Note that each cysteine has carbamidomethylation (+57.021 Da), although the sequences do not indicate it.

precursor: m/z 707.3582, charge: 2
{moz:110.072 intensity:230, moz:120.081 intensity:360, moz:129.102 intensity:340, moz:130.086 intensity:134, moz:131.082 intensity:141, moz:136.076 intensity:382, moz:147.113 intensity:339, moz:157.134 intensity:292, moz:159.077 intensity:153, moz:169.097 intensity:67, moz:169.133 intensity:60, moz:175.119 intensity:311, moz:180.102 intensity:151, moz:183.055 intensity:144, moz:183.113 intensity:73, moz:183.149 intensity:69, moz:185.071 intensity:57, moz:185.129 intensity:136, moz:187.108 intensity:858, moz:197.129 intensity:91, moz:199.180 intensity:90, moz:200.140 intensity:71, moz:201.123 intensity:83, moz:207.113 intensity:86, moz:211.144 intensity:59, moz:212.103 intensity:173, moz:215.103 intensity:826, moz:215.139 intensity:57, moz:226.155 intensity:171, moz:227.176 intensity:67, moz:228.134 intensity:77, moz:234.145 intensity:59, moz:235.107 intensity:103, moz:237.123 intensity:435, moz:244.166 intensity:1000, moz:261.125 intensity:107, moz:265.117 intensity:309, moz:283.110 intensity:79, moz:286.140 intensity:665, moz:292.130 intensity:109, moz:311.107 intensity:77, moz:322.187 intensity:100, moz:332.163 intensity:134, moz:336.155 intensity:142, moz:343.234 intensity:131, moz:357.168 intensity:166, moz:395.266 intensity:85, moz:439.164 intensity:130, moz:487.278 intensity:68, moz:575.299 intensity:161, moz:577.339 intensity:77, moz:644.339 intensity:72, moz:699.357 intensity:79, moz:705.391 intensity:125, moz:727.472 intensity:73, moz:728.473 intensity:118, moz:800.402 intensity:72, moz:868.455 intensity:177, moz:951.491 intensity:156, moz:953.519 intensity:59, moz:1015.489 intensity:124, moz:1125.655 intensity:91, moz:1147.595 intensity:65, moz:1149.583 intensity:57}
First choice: DVAIM[+15.9949]YQSFVPK
Match confidence: confident, 99%
Next best: none in contention
PTMs: oxidation on M5
Precursor mass error: +0.6 ppm
Order not fixed by the main ion series: D1-V2, S8-F9
Annotation:
y1 147.11
y2 244.17
y3 343.23
y5 577.34
y6 705.39
y7 868.46
y8 1015.49
b2 215.10
b3 286.14
y1-18 129.10
y1-17 130.09
y2-18 226.16
y8-64 951.49
a2 187.11
int. AI-28 157.13
int. VP-28 169.13
int. AI 185.13
int. VP 197.13
int. SF-28 207.11
int. SF 235.11
int. IM[+15.9949] 261.13
int. M[+15.9949]Y-28 283.11
int. YQ 292.13
int. M[+15.9949]Y 311.11
int. AIM[+15.9949] 332.16
int. M[+15.9949]YQ 439.16
imm F 120.08
imm Y 136.08

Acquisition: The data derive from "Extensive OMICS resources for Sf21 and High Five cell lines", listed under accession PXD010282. Species listed for the study: Spodoptera frugiperda and Trichoplusia ni. Experimental condition: strain: Sf21; material: cells; extract: tryptic peptides, high pH reversed-phase prefractionated; method: MaxQuant Andromeda peak list, HCD FTMS. The protease used was trypsin. Peaks come from MaxQuant's processed lists, in which most multiply charged fragments are given as 1+.